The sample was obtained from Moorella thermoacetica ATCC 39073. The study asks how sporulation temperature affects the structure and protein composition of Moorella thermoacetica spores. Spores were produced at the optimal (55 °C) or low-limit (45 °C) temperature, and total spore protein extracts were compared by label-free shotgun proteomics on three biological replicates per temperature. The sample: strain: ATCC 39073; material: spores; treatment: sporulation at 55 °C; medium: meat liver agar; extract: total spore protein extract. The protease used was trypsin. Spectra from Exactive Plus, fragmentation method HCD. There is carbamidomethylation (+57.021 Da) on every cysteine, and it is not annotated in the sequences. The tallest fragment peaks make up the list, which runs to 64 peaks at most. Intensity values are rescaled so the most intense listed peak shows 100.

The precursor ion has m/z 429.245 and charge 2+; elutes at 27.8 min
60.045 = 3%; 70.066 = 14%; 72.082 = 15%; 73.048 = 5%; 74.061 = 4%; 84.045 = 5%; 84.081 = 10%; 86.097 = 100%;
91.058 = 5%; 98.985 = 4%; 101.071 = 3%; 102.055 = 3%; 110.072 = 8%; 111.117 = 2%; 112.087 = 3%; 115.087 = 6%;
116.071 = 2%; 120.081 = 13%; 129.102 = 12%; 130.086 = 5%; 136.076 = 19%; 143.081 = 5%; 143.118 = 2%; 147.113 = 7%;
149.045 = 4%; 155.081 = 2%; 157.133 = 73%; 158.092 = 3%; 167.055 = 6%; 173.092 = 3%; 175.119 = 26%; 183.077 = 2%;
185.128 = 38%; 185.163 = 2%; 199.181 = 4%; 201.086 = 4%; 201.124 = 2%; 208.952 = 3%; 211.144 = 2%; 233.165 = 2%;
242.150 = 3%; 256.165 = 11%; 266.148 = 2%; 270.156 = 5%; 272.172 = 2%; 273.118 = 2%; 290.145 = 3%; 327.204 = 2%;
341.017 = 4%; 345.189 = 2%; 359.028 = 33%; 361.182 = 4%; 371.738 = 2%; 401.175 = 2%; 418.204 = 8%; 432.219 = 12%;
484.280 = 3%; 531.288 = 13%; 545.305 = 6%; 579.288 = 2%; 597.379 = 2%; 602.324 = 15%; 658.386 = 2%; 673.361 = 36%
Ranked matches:
* ALAALQDR, 99%
PTMs: none
Calculated monoisotopic mass: 856.4767 Da
Backbone bonds with an ion: 6 of 7
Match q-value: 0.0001
Measured neutral mass: 856.475 Da
Order taken from the database: A1-L2
Annotation: 86.097 is imm L/I, 157.133 is a2, 185.128 is b2, 673.361 is y6, 175.119 is y1, 602.324 is y5, 531.288 is y4, 256.165 is b3, 418.204 is y3, 115.087 is internal AA-CO, 143.081 is internal AA, 84.045 is imm Q-NH3, 112.087 is imm R-NH3, 101.071 is imm Q, 158.092 is y1-NH3, 290.145 is y2, 242.150 is internal LQ, 401.175 is y3-NH3, 273.118 is y2-NH3, 266.148 is y4²⁺, 327.204 is b4